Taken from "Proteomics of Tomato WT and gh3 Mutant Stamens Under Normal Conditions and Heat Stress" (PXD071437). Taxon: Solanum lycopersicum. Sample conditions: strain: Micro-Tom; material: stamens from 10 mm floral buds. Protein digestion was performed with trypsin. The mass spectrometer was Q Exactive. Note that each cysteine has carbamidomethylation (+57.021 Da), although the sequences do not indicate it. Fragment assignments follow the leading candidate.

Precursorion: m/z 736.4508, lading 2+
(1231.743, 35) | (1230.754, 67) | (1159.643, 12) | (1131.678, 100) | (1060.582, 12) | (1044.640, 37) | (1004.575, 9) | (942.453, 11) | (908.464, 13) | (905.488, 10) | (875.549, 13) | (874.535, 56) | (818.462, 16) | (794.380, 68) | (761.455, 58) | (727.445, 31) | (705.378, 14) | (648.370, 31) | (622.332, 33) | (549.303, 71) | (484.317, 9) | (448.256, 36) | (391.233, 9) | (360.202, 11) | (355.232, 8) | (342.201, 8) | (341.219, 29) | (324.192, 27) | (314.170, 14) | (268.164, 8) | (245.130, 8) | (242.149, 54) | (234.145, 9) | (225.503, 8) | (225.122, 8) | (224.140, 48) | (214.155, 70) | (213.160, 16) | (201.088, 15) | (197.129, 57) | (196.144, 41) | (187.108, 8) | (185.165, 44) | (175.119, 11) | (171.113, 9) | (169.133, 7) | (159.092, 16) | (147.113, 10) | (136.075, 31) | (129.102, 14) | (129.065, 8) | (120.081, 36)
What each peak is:
ion	m/z
y1 +K	147.113
y3 +PF	391.233
y4 +G	448.256
y5 +T	549.303
y6 +V	648.370
y7 +L	761.455
y8 +L	874.535
y10 +GL	1044.640
y11 +S	1131.678
y12 +V	1230.754
b2 +QL	242.149
b3 +V	341.219
y1-H2O	129.102
b2-H2O	224.140
b2-NH3	225.122
b3-NH3	324.192
a2	214.155
precursor-H2O 2+	727.445
internal GL	171.113
internal LV-CO	185.165
internal VS	187.108
internal LV	213.160
internal PF	245.130
immonium F	120.081
Candidate: QLVSGLLLVTGPFK
Probability: 99%
Modifications: none
Chemical formula: C70H118N16O18
Mass error: +4.1 ppm
Intensity explained: 63%
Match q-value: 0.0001
From protein: Large ribosomal subunit protein uL6 N-terminal domain-containing protein (LOC101252946, A0A3Q7ISV4)
Location: 108-121
Precursor neutral mass: 1470.887 Da
Stretches of unproven order: Q1-L2, G5-L6, P12-F13